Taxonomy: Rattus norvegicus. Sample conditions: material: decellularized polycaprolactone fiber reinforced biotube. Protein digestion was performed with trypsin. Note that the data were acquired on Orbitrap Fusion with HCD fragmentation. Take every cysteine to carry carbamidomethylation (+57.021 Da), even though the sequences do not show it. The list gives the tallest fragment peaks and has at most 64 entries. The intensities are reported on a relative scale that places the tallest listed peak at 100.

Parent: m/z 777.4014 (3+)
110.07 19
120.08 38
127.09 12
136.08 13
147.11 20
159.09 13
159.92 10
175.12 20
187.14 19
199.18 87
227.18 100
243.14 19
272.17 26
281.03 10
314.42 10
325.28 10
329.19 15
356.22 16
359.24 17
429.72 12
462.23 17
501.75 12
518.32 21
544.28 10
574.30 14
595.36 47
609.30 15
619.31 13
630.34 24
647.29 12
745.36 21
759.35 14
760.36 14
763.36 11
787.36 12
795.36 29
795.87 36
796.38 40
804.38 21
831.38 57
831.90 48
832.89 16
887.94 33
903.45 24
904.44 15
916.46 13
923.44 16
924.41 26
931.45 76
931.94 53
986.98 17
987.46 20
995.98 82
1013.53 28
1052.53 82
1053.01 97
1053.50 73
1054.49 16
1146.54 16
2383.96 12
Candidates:
1. LLIESLATMETDNRPELQEK - 0.90
Elemental formula: C99H168N26O36S
Monoisotopic mass: 2329.1835 Da
Error: -0.5 ppm
Intensity explained: 43%
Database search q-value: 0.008
Protein's organism: Rattus norvegicus
Measured neutral mass: 2329.182 Da
Marked peaks: 147.11 [y1], 199.18 [a2], 227.18 [b2], 356.22 [int LIE], 745.36 [y12^2+], 787.36 [y13-NH3^2+], 795.87 [y13^2+], 796.38 [y13^2+ isotope], 831.38 [y14^2+], 887.94 [y15^2+], 931.45 [y16^2+], 986.98 [y17-H2O^2+], 987.46 [y17-NH3^2+], 995.98 [y17^2+], 1013.53 [y8], 1052.53 [y18^2+]